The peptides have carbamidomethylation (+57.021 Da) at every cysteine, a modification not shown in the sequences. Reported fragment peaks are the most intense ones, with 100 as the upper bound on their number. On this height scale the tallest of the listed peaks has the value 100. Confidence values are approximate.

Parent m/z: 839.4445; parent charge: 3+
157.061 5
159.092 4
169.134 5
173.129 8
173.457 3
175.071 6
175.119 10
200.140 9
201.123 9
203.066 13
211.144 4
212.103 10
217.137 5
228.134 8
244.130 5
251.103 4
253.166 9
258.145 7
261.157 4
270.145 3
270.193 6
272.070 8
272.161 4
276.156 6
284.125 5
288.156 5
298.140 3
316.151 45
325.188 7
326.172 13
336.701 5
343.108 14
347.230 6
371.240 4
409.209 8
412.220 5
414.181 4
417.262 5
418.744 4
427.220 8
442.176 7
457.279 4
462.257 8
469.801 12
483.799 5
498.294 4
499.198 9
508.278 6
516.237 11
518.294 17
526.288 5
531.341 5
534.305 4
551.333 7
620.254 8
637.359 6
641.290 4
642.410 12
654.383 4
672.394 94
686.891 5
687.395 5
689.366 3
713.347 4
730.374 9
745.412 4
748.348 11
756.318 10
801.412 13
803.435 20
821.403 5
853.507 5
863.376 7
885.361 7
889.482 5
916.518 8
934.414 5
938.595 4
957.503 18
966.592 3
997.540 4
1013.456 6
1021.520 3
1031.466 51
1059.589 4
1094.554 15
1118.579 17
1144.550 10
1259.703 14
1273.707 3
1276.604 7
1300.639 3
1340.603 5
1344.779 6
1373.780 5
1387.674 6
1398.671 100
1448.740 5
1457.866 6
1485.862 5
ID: IRFPKPNIYSGVLPADKNDDEK
Reliability: 0.99
Modifications: none | Monoisotopic mass: 2515.3071 Da | Error: +1.8 ppm | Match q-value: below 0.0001 | Source protein: Elongation factor G (fusA, D5REM4)
Matched peaks:
| m/z | ion |
|---|---|
| 1031.466 | y9 |
| 642.410 | b5 |
| 748.348 | y6 |
| 516.237 | y9²⁺ |
| 1144.550 | y10 |
| 253.166 | b2-NH3 |
| 620.254 | y5 |
| 258.145 | y2-H2O |
| 325.188 | int. PNI |
| 863.376 | y7 |
| 276.156 | y2 |
| 270.193 | b2 |
| 1013.456 | y9-H2O |
| 1387.674 | y13 |
| 1457.866 | a13 |
| 637.359 | b11²⁺ |
| 687.395 | b12²⁺ isotope |
| 284.125 | int. PAD |
| 417.262 | b3 |
| 934.414 | y8 |
| 853.507 | b7 |
| 412.220 | int. PADK |
| 686.891 | b12²⁺ |
| 244.130 | int. SGV |
| 1485.862 | b13 |
| 483.799 | b8²⁺ |
| 418.744 | b7-NH3²⁺ |
| 997.540 | b18-NH3²⁺ |
| 641.290 | int. PADKND |
| 938.595 | a8 |
| 966.592 | b8 |
| 1300.639 | y12 |
| 1273.707 | b11 |

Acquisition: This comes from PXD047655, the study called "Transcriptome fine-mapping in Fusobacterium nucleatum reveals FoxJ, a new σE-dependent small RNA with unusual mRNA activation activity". The sample material stems from Fusobacterium nucleatum subsp. nucleatum ATCC 23726. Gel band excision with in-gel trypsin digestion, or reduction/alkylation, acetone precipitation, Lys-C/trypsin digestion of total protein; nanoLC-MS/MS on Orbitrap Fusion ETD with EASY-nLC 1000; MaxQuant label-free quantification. Experimental condition: strain: ATCC 23726; material: cells; genome: NZ_CP028109.1. Digestion: trypsin. Recorded with HCD fragmentation (instrument: Orbitrap Fusion).